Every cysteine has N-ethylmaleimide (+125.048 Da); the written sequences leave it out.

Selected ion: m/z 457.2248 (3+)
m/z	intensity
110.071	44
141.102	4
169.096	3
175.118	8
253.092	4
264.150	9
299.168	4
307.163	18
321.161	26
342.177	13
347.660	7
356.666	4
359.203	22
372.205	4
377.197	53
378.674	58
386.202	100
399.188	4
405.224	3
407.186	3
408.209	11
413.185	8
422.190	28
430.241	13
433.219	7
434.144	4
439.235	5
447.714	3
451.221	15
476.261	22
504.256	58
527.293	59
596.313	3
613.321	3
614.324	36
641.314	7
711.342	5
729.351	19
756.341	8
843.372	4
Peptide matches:
- REFAHDSPAPSR - 0.99
Modifications: none | Formula: C58H88N20O19 | Monoisotopic mass: 1368.6535 Da | Precursor error: -0.6 ppm | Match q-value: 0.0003 | Neutral mass: 1368.653 Da
Assignments: 527.293 -> y(5); 378.674 -> b(6)++; 504.256 -> b(4); 110.071 -> imm H; 614.324 -> y(6); 422.190 -> b(7)++; 321.161 -> b(5)++; 476.261 -> a(4); 359.203 -> y(3); 729.351 -> y(7); 451.221 -> p-H2O+++; 430.241 -> y(4); 342.177 -> y(3)-NH3; 264.150 -> y(5)++; 756.341 -> b(6); 175.118 -> y(1); 413.185 -> b(7)-H2O++; 641.314 -> b(5); 433.219 -> b(3); 711.342 -> y(7)-H2O; 253.092 -> int(HD); 356.666 -> y(7)-NH3++; 843.372 -> b(7); 141.102 -> int(PA-CO); 405.224 -> a(3); 596.313 -> y(6)-H2O; 613.321 -> a(5); 169.096 -> int(PA)

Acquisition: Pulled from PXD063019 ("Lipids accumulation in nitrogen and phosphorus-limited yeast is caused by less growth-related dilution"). Organisms in this study: Yarrowia lipolytica and Rhodotorula toruloides. Sample details: strain: IFO0880; material: cells; method: label-free data-dependent acquisition, Orbitrap Fusion Lumos. The sample was digested using trypsin. The peptide ions were fragmented by HCD.